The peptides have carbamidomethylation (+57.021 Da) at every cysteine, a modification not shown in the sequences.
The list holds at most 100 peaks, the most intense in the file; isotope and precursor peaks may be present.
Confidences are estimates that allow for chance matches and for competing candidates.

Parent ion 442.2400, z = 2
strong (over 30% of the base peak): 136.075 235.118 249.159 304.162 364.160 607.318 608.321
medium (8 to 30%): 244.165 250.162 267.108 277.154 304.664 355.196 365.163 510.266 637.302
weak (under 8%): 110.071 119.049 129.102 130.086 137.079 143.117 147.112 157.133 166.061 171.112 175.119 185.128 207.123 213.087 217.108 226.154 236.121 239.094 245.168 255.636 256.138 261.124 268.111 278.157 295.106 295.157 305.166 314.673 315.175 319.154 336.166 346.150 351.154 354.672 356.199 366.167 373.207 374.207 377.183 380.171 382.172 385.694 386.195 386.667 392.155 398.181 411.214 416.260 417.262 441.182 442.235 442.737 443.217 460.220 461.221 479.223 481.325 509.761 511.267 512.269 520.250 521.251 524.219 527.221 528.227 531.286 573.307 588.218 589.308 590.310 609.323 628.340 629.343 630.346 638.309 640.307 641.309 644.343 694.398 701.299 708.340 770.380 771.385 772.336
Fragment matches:
147.112 y1 +K
244.165 y2 +P
373.207 y3 +E
510.266 y4 +H
255.636 y4++
607.318 y5 +P
304.162 y5++
770.380 y6 +Y
385.694 y6++
277.154 b2 +IY
640.307 b5 +PHE
129.102 y1-H2O
130.086 y1-NH3
226.154 y2-H2O
355.196 y3-H2O
589.308 y5-H2O
295.157 y5-H2O++
377.183 y6-NH3++
249.159 a2
442.235 parent++
207.123 internal PH-CO
235.118 internal PH
261.124 internal YP
267.108 internal HE
346.150 internal PHE-H2O
364.160 internal PHE
398.181 internal YPH
527.221 internal YPHE
110.071 Imm-H
136.075 Imm-Y
137.079 Imm-Y M+1
236.121 internal PH M+1
245.168 y2 M+1
250.162 a2 M+1
256.138 y4++ M+1
268.111 internal HE M+1
278.157 b2 M+1
304.664 y5++ M+1
305.166 y5++ M+2
356.199 y3-H2O M+1
365.163 internal PHE M+1
366.167 internal PHE M+2
374.207 y3 M+1
386.195 y6++ M+1
442.737 parent++ M+1
511.267 y4 M+1
512.269 y4 M+2
528.227 internal YPHE M+1
590.310 y5-H2O M+1
608.321 y5 M+1
609.323 y5 M+2
641.309 b5 M+1
771.385 y6 M+1
Ranking: {"IYPHEPK": "90%"}
Mods: none; Share of listed intensity explained: 86%; Bond coverage: 6 of 6; Measured neutral mass: 882.465 Da
Likely also present: KRPVPDPDLQR, charge 3, m/z 440.92; its peaks: y1 175.119, y3 416.260, b4 481.325, y4 531.286, y5 628.340

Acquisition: Organism(s): Homo sapiens. The fragmentation method was HCD.